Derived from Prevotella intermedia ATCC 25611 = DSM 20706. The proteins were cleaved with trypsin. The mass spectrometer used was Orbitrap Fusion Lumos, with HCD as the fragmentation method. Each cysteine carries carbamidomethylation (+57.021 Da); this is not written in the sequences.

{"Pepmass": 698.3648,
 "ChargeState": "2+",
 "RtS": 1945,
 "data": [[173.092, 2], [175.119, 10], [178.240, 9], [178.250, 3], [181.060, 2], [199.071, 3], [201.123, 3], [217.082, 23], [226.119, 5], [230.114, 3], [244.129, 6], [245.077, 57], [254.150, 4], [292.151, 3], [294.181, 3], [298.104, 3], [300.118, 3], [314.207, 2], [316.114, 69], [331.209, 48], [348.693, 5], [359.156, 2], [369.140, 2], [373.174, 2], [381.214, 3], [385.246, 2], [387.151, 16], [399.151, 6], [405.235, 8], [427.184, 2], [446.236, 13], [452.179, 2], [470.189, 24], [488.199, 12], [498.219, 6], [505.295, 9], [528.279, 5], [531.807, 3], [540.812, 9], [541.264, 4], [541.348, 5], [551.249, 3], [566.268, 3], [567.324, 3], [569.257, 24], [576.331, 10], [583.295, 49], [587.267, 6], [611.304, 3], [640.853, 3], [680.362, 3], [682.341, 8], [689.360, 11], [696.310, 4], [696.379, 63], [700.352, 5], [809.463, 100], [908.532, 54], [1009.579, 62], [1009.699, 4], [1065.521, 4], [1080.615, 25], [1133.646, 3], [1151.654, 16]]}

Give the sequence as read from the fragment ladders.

Precursor m/z = 698.3648, charge = 2+, neutral mass = 1394.715 Da.

Reading from the C-terminal end, the y series starts at water plus a proton (19.018):
y1 175.119: +156.101 = R
y 331.209: +156.090 = a mass that would fit R, or G + V
y 446.236: +115.027 = D
y 583.295: +137.059 = H
y 696.379: +113.084 = L/I
y 809.463: +113.084 = L/I
y 908.532: +99.069 = V
y 1009.579: +101.047 = T
y 1080.615: +71.036 = A
y 1151.654: +71.039 = A
Subtract the last y ion from the whole peptide (MH+): 244.07 = a mass that would fit D + E, or M(+15.99) + P

b ladder as read from the N-terminus, with a proton (1.007) as the base:
b2 245.077: +244.070 = a mass that would fit D + E, or M(+15.99) + P
b3 316.114: +71.037 = A
b4 387.151: +71.037 = A
b5 488.199: +101.048 = T
b6 587.267: +99.068 = V
b7 700.352: +113.085 = L/I
b 1065.521: +365.169 = an unresolved gap
From the last b ion to the whole peptide (MH+, less water): 312.19 = possibly R + R

Combined: <gap 244.070>AATVLLHD<gap 156.090>R. These steps give only the mass of each gap. I and L are not distinguished.

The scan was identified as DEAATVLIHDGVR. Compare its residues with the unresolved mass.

244.070: DE, 244.070 by calculation
156.090: GV, 156.090 by calculation
Its calculated mass is 1394.715 Da, and the precursor gives 1394.715.

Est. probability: 0.99
Identified fragments:
* 175.119 = y1 +R
* 331.209 = y3 +GV
* 446.236 = y4 +D
* 583.295 = y5 +H
* 696.379 = y6 +I
* 348.693 = y6²⁺
* 809.463 = y7 +L
* 405.235 = y7²⁺
* 908.532 = y8 +V
* 1009.579 = y9 +T
* 505.295 = y9²⁺
* 1080.615 = y10 +A
* 540.812 = y10²⁺
* 1151.654 = y11 +A
* 576.331 = y11²⁺
* 640.853 = y12²⁺ +E
* 245.077 = b2 +DE
* 316.114 = b3 +A
* 387.151 = b4 +A
* 488.199 = b5 +T
* 587.267 = b6 +V
* 700.352 = b7 +L
* 1065.521 = b10 +IHD
* 611.304 = b12²⁺ +GV
* 566.268 = y5-NH3
* 531.807 = y10-H2O²⁺
* 1133.646 = y11-H2O
* 567.324 = y11-H2O²⁺
* 298.104 = b3-H2O
* 369.140 = b4-H2O
* 470.189 = b5-H2O
* 569.257 = b6-H2O
* 682.341 = b7-H2O
* 217.082 = a2
* 359.156 = a4
* 689.360 = p-H2O²⁺
* 173.092 = int. AT
* 201.123 = int. TV
* 226.119 = int. AAT-H2O
* 244.129 = int. AAT
* 314.207 = int. TVL
* 373.174 = int. EAAT
* 385.246 = int. ATVL